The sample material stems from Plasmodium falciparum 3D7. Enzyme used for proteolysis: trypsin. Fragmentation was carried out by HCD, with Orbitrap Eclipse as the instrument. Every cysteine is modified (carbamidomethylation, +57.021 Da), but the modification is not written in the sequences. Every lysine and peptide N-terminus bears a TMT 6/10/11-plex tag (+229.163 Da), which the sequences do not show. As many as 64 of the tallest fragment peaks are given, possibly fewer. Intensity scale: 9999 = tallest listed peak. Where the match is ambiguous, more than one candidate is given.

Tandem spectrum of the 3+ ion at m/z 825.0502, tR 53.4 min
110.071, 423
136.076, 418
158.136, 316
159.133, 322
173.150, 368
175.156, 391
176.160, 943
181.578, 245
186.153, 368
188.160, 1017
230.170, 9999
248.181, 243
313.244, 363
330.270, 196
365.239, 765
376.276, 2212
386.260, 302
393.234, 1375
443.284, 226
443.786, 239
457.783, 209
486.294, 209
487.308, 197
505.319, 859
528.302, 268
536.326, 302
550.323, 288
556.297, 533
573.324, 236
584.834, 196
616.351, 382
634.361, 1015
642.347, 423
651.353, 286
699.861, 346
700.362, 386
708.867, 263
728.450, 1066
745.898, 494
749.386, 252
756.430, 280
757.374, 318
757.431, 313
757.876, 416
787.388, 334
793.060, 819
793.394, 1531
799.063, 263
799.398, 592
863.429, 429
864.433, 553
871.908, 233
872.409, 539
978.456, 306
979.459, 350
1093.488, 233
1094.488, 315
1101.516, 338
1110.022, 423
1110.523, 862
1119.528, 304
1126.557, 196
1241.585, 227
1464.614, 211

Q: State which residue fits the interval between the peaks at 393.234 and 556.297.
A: A gap of 163.063 fits tyrosine (Y), residue mass 163.063.

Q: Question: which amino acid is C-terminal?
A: Lysine, written K.

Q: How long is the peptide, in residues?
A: Number of residues: 14.

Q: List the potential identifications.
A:
  YYKGQS(ph)DDDNDEEK (0.95)

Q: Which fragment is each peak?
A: 136.08 -> Imm-Y, 230.17 -> whole tag, 365.24 -> a1+, 376.28 -> y1+, 393.23 -> b1+, 487.31 -> y2-H2O+, 505.32 -> y2+, 528.30 -> a2+, 556.30 -> b2+, 616.35 -> y3-H2O+, 634.36 -> y3+, 749.39 -> y4+, 863.43 -> y5+, 978.46 -> y6+, 979.46 -> y6+ iso1, 1093.49 -> y7+, 1094.49 -> y7+ iso1

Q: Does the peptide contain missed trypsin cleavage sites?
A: The missed-cleavage count is 1, with no cut after K3.

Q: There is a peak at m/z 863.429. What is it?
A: The peak at m/z 863.429 is assigned to y5+, which represents the last 5 residues (NDEEK), charge 1+.

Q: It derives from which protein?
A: ABC transporter I family member 1, putative (PF3D7_0319700, O97278), residues 2436 to 2449.